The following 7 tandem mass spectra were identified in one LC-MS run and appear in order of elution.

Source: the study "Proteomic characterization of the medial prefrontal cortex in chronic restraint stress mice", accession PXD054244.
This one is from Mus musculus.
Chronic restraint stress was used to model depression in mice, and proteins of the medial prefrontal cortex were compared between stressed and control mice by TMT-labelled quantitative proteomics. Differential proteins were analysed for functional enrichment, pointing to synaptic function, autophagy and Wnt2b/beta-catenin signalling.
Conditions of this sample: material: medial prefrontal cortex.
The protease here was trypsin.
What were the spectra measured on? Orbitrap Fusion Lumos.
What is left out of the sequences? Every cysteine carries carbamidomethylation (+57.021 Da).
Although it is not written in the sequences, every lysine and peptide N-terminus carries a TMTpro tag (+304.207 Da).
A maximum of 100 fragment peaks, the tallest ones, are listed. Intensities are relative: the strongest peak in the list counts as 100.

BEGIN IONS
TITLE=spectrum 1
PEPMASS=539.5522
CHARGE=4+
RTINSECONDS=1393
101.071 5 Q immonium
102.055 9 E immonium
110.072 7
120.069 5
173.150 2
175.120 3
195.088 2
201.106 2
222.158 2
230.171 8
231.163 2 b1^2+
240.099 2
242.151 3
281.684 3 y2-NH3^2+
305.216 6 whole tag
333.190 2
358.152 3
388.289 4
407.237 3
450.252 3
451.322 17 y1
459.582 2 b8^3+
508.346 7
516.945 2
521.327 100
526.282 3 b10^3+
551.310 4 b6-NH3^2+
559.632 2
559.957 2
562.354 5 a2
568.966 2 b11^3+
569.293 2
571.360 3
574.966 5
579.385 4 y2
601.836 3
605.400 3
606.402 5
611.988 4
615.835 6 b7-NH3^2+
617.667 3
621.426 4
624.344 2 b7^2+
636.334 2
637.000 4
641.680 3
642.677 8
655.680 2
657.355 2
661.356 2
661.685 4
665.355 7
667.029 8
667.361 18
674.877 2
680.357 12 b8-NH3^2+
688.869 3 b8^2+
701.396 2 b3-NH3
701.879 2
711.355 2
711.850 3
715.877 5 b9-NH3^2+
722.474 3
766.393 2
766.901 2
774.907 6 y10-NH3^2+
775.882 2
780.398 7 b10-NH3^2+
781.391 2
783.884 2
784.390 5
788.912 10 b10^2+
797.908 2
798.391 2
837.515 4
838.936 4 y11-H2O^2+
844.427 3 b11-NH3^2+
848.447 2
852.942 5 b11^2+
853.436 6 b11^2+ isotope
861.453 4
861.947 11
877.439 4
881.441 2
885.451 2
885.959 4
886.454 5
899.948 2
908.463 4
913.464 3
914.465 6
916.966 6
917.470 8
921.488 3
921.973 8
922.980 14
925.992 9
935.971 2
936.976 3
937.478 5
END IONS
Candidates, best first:
1) REQLMREEAEQK [probable, 90%]
Modified residues: only the fixed ones | Neutral mass: 2154.180 Da

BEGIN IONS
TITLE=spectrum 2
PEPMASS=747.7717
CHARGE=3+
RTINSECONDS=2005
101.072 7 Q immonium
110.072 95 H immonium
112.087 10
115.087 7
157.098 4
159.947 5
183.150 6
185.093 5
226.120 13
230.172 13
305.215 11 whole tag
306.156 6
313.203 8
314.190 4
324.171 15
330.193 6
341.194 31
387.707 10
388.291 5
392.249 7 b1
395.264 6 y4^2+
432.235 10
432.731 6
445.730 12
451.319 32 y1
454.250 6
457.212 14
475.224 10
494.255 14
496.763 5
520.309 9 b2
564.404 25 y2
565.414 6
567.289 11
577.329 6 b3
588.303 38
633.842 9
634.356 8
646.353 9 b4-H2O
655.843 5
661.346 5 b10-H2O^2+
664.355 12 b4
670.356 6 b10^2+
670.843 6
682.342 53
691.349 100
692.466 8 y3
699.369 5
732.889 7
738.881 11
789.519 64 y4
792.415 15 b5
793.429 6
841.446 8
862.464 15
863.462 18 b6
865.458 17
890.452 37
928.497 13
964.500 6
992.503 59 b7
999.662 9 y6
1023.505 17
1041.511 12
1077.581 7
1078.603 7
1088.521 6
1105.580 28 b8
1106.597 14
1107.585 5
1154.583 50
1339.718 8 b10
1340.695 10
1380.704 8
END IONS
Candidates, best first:
1) SQGSQAELHPLPQLK [secure, 99%]
Modified residues: only the fixed ones | Neutral mass: 2240.293 Da

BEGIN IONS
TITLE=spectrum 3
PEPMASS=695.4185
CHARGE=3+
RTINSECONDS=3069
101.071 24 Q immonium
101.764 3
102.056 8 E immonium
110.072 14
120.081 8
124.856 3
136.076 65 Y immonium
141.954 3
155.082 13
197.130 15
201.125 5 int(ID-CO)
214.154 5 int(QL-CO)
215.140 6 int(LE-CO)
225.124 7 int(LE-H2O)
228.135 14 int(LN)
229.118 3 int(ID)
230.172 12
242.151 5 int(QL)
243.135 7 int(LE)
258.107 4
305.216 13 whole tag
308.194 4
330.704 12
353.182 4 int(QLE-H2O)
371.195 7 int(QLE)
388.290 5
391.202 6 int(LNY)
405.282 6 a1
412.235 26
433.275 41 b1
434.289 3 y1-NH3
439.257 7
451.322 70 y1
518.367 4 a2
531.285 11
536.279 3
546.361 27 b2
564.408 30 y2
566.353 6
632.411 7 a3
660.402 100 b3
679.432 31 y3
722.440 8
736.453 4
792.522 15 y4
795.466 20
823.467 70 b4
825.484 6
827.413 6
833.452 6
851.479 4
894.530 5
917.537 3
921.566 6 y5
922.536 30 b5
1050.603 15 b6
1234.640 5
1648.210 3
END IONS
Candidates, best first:
1) QLNYVQLEIDIK [secure, 99%]
Modified residues: only the fixed ones | Neutral mass: 2083.234 Da

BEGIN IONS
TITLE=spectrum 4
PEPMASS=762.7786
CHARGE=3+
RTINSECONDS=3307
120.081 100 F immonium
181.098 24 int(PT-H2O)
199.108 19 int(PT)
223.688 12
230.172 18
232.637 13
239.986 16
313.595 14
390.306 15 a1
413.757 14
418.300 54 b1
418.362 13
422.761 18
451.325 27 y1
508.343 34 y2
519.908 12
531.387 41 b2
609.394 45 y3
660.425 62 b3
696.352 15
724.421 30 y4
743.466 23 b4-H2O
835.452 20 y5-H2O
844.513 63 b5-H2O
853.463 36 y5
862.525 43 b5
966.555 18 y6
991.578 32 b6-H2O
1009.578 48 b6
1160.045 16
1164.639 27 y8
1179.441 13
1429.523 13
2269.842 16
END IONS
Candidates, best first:
1) ILETTFIPTIEDTGK [secure, 99%]
Modified residues: only the fixed ones | Neutral mass: 2285.314 Da

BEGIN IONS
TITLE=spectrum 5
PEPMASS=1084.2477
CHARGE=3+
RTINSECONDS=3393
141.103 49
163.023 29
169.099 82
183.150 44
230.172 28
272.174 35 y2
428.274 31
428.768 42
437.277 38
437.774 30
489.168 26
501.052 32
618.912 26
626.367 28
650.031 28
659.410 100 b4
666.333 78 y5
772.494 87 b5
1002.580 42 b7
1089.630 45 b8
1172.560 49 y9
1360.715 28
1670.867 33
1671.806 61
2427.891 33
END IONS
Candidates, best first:
1) GPTVLTESPLPALPASAATFLMDQHEPR [probable, 90%]
Modified residues: only the fixed ones | Neutral mass: 3249.721 Da

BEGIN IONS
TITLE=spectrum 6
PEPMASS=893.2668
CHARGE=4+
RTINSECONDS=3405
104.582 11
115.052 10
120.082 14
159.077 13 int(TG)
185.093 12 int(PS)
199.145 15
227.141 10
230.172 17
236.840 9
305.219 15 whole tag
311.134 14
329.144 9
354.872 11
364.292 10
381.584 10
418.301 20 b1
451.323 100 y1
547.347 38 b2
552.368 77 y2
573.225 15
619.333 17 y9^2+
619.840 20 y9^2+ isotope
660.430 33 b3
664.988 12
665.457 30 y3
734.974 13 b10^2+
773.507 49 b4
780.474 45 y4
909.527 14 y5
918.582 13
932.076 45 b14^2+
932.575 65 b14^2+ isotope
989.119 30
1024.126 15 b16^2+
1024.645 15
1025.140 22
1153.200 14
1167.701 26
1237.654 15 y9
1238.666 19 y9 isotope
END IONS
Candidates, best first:
1) LELLPDTLLRPSPLLATGQPSGSEDLTK [probable, 90%]
Modified residues: only the fixed ones | Neutral mass: 3569.038 Da

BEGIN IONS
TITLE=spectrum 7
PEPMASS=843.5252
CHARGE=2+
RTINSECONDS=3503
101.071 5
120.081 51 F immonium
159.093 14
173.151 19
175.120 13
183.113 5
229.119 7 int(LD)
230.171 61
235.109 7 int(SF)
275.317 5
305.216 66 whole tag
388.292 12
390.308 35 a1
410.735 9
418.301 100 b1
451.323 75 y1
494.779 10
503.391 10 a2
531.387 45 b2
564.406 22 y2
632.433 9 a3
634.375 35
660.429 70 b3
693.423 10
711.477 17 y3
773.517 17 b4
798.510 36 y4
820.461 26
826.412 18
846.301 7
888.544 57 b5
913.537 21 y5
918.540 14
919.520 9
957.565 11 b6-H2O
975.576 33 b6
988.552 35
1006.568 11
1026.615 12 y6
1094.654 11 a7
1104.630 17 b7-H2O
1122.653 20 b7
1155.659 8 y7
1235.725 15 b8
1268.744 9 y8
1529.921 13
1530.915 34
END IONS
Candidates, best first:
1) LLELDSFLK [secure, 99%]
Modified residues: only the fixed ones | Neutral mass: 1685.036 Da
Probably mixed in: TIDWVSFVEVMPQNQK [z=3] - b3 634.375, y3 693.423, b4 820.461, y5 918.540